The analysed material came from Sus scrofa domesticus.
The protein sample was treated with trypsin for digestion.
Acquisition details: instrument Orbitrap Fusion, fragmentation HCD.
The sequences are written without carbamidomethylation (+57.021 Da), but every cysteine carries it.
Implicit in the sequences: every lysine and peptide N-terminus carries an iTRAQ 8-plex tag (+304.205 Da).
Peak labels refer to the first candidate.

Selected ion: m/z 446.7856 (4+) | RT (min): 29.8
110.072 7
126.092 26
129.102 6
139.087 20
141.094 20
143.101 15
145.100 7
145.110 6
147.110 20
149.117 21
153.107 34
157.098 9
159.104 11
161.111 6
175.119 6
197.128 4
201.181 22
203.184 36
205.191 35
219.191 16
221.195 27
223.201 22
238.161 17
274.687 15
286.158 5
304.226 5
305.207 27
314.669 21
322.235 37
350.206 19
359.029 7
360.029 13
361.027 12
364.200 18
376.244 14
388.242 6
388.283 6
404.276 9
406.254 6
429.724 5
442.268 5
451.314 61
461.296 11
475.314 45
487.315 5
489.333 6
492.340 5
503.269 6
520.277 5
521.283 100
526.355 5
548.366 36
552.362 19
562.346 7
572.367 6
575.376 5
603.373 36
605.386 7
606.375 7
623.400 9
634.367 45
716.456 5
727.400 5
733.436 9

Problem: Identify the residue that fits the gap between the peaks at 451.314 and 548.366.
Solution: A difference of 97.052 is observed; it matches proline (P), residue mass 97.053.

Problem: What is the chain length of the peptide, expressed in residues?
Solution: 8 amino acid residues.

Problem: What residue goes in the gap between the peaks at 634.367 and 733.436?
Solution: The interval measures 99.069 and matches valine (V), residue mass 99.068.

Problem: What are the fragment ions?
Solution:
y1: 451.314
y2: 548.366
y2 2+: 274.687
y4 2+: 526.355
b1: 406.254
b2: 521.283
b3: 634.367
b4: 733.436
b2-H2O: 503.269
a3: 606.375
cleaved tag: 305.207

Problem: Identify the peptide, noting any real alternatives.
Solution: TDIVAKPK (prob. 99%)

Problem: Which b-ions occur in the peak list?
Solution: b1, b2, b3 and b4.